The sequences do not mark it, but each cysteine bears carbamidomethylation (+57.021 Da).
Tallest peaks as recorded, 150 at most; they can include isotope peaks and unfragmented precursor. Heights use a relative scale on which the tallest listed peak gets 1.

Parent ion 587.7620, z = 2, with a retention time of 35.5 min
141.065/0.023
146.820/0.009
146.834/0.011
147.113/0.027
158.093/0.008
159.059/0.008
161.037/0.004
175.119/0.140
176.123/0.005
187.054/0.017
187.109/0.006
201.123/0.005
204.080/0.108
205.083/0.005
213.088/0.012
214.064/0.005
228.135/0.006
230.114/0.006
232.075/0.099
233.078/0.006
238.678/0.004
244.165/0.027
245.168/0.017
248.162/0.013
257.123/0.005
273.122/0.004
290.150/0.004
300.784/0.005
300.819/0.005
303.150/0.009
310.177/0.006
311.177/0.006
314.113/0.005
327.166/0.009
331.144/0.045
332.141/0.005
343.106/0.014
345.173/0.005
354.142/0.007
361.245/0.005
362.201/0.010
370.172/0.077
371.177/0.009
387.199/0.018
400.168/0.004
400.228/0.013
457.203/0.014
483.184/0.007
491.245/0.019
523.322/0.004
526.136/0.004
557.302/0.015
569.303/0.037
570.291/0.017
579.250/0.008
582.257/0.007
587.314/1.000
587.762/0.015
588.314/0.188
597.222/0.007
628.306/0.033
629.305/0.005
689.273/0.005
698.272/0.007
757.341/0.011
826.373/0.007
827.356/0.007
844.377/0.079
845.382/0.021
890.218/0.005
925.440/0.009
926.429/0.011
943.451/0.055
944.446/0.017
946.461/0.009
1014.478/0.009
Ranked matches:
- CAVSEHENTK	almost certain, 99%
Calculated mass: 1173.5084 Da
Intensity explained: 30%
Backbone bonds with an ion: 9 of 9
Specificity: one end was not made by the enzyme
Order taken from the database: none
Ion assignments: 147.113 -> y1 | 187.109 -> internal VS | 204.080 -> a2 | 205.083 -> a2 isotope | 214.064 -> b2-H2O | 232.075 -> b2 | 233.078 -> b2 isotope | 248.162 -> y2 | 303.150 -> a3 | 331.144 -> b3 | 345.173 -> y3-NH3 | 354.142 -> internal SEH | 362.201 -> y3 | 370.172 -> y6-H2O++ | 400.168 -> b4-H2O | 483.184 -> internal SEHE | 491.245 -> y4 | 579.250 -> prec-NH3++ | 587.762 -> prec++ | 628.306 -> y5 | 629.305 -> y5 isotope | 757.341 -> y6 | 826.373 -> y7-H2O | 827.356 -> y7-NH3 | 844.377 -> y7 | 845.382 -> y7 isotope | 925.440 -> y8-H2O | 926.429 -> y8-NH3 | 943.451 -> y8 | 944.446 -> y8 isotope | 1014.478 -> y9

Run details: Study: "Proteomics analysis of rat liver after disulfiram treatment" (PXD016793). Sample species: Rattus norvegicus. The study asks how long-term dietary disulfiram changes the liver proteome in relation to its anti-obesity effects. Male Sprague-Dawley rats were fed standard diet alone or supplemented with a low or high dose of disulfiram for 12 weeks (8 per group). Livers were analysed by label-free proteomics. Conditions of this sample: strain: Sprague-Dawley; material: liver; treatment: disulfiram; dose: 100 mg/kg body weight; medium: standard diet; time: 12 weeks. Proteins were proteolysed with trypsin. Which instrument and fragmentation? Q Exactive and HCD.